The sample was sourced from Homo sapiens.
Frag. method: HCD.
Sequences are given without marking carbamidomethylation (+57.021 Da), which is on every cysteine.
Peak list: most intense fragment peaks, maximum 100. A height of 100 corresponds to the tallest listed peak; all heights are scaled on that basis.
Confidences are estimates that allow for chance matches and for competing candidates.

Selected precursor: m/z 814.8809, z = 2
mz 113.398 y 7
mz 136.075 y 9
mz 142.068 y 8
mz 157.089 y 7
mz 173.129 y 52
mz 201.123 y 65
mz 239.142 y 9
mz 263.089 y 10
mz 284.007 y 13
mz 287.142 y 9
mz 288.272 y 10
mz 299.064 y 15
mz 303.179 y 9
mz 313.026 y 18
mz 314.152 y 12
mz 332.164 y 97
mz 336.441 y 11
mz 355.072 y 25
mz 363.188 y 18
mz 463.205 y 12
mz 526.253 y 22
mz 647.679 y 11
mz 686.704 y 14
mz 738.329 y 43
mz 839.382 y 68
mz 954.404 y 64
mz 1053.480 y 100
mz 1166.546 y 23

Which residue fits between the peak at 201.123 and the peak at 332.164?
Difference 131.041, in line with methionine (M) (residue mass 131.040).

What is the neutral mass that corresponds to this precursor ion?
That works out to 1627.747 Da: (m/z − 1.00728) × 2.

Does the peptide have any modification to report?
No, there is none to report.

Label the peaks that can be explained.
136.075 = imm. Y; 173.129 = a2; 201.123 = b2; 263.089 = internal MM; 314.152 = b3-H2O; 332.164 = b3; 363.188 = y3; 463.205 = b4; 526.253 = y4; 738.329 = y6; 839.382 = y7; 954.404 = y8; 1053.480 = y9; 1166.546 = y10

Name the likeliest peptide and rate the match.
SLMMLVDTPDYSEK 99%

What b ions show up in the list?
b2, b3 and b4.